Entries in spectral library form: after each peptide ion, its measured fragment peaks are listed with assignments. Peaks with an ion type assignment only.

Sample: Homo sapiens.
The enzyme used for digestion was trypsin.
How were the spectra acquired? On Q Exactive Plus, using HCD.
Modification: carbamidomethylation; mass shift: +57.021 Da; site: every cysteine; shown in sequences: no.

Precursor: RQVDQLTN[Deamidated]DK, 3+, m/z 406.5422
86.0969 (100) [imm. L/I]
88.0397 (16) [imm. D]
101.0714 (21) [imm. Q]
129.1021 (51) [y1-H2O]
130.0862 (26) [y1-NH3]
147.1126 (85) [y1]
262.1397 (47) [y2]
285.1668 (41) [b2]
356.2395 (12) [a3]
377.1662 (44) [y3]
384.2346 (28) [b3]
478.2135 (74) [y4]
499.2616 (70) [b4]
591.2984 (20) [y5]
627.3179 (58) [b5]
Assignment confidence: near certain, 99%